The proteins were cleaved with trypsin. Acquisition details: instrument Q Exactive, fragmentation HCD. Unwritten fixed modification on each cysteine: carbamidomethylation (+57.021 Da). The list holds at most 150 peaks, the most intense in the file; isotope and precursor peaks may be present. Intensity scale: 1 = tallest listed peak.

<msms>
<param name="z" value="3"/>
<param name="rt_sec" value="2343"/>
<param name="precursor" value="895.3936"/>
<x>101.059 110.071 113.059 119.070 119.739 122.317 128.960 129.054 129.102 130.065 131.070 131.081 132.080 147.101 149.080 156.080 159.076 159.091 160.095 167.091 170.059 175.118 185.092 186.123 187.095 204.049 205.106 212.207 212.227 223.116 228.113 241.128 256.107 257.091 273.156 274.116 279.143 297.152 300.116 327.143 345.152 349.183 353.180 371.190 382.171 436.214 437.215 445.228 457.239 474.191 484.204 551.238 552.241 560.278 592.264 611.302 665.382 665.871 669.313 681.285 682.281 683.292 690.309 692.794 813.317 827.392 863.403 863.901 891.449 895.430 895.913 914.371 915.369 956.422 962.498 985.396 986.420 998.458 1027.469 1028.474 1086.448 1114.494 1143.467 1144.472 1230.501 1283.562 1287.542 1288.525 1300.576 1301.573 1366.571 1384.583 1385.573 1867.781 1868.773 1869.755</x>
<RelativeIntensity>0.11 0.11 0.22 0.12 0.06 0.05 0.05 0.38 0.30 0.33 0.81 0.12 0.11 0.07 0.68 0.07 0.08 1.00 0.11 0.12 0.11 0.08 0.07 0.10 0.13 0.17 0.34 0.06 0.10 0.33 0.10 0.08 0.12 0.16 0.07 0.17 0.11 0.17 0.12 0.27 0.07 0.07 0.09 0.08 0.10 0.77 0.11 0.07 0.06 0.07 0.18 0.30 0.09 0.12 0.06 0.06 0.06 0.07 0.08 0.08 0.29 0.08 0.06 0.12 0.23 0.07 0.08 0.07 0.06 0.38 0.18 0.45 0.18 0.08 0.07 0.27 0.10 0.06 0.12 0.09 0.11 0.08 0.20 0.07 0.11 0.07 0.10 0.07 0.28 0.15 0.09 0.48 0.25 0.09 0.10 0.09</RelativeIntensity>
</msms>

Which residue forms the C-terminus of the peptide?
R = arginine.

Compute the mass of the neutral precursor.
The expression (m/z − 1.00728) × 3 evaluates to 2683.159 Da.

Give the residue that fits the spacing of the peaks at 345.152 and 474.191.
Between the peaks lies a gap of 129.039, matching glutamate (E), for which the residue mass is 129.043.

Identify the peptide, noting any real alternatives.
WSAEASGKPSPSDPGSGTATMMN[Deamidated]SSSR, 0.99

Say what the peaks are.
y1 at 175.118; y3 at 349.183; y4 at 436.214; y5 at 551.238; y6 at 682.281; y7 at 813.317; y8 at 914.371; y9 at 985.396; y10 at 1086.448; y11 at 1143.467; y12 at 1230.501; y13 at 1287.542; y14 at 1384.583; y14(2+) at 692.794; y19 at 1867.781; y20(2+) at 998.458; b2 at 274.116; b3 at 345.152; b4 at 474.191; b13 at 1300.576; y9-H2O(2+) at 484.204; y14-H2O at 1366.571; b2-H2O at 256.107; b3-H2O at 327.143; b13-NH3 at 1283.562; b14-H2O(2+) at 690.309; internal SA-CO at 131.081; internal SA at 159.076; internal PS at 185.092; internal GK at 186.123; internal SGK at 273.156; internal PSD at 300.116; imm W at 159.091; imm W+i at 160.095; y4+i at 437.215; y5+i at 552.241; y8+i at 915.369; y11+i at 1144.472; b13+i at 1301.573; y19+i at 1868.773